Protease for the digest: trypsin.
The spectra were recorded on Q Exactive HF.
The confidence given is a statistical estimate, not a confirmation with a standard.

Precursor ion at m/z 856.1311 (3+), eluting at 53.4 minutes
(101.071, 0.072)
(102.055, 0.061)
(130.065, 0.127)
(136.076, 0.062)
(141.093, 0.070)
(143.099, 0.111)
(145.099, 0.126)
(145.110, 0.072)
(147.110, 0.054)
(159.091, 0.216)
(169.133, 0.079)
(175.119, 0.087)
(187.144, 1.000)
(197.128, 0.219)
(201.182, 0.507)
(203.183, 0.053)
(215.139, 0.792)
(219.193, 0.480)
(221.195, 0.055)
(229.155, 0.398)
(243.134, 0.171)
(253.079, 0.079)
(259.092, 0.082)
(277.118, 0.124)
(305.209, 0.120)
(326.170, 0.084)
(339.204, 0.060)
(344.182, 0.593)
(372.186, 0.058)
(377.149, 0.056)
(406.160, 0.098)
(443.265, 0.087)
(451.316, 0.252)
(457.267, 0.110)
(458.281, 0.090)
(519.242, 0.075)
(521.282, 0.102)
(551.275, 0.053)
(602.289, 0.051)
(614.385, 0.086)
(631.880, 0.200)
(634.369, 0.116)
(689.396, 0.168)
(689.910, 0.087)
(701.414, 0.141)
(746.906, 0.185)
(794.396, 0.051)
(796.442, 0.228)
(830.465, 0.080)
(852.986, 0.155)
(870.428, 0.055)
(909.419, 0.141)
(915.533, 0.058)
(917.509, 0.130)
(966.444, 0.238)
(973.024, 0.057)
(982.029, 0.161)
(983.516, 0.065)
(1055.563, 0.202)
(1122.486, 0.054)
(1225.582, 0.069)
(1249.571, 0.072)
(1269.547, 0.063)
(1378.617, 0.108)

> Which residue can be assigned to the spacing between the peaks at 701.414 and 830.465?
They sit 129.051 apart, and that matches glutamate (E) (residue mass 129.043).

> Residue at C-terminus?
Lysine (K)

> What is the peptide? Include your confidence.
TLELFEEIVDDK(itraq8)ESYK(itraq8)
Probability: 99%

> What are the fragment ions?
451.316 (y1), 614.385 (y2), 701.414 (y3), 830.465 (y4), 631.880 (y5++), 689.396 (y6++), 746.906 (y7++), 796.442 (y8++), 852.986 (y9++), 917.509 (y10++), 982.029 (y11++), 1055.563 (y12++), 215.139 (b2), 344.182 (b3), 457.267 (b4), 973.024 (y11-H2O++), 197.128 (b2-H2O), 326.170 (b3-H2O), 187.144 (a2), 243.134 (internal-LE), 259.092 (internal-EE), 277.118 (internal-FE), 406.160 (internal-FEE), 519.242 (internal-ELFE), 102.055 (Imm-E), 136.076 (Imm-Y)

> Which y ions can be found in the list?
y1, y2, y3, y4, y5, y6, y7, y8, y9, y10, y11 and y12.

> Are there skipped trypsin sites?
Missed cleavage count: 1; located after K12.

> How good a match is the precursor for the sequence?
That is an error of +1.5 ppm, since the calculated m/z is 856.1298.

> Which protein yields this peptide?
Heat shock protein 83 (HSP90, E7D207), residues 408 to 423 (not unique: other genes encoding it, 1).